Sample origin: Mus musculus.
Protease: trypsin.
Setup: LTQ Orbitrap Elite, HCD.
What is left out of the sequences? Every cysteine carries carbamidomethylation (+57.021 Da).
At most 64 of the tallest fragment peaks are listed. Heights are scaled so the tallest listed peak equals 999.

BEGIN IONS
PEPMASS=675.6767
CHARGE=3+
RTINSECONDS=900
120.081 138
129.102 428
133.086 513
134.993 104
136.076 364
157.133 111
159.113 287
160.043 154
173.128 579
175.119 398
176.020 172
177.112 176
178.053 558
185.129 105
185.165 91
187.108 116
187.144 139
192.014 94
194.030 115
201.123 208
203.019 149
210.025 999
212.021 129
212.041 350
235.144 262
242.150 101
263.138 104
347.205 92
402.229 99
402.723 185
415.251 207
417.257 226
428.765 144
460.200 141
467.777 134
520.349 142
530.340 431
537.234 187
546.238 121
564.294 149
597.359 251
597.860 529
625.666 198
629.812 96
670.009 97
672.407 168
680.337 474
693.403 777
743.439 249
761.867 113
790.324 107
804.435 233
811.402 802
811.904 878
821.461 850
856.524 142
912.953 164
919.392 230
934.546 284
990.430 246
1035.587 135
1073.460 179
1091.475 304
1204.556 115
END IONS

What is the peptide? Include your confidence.
* TVGRECSEATLQYLNKR - 99%

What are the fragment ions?
| m/z | ion |
|---|---|
| 136.076 | imm(Y) |
| 173.128 | a2 |
| 175.119 | y1 |
| 201.123 | b2 |
| 242.150 | int LQ |
| 347.205 | y5(2+) |
| 402.723 | y6-NH3(2+) |
| 417.257 | y3 |
| 460.200 | b8(2+) |
| 467.777 | y7(2+) |
| 530.340 | y4 |
| 537.234 | b10-H2O(2+) |
| 546.238 | b10(2+) |
| 693.403 | y5 |
| 804.435 | y6-NH3 |
| 821.461 | y6 |
| 912.953 | y15(2+) |
| 919.392 | b8 |
| 934.546 | y7 |
| 990.430 | b9 |
| 1035.587 | y8 |
| 1073.460 | b10-H2O |
| 1091.475 | b10 |
| 1204.556 | b11 |

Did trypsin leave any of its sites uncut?
It contains 2, located after R4 and K16.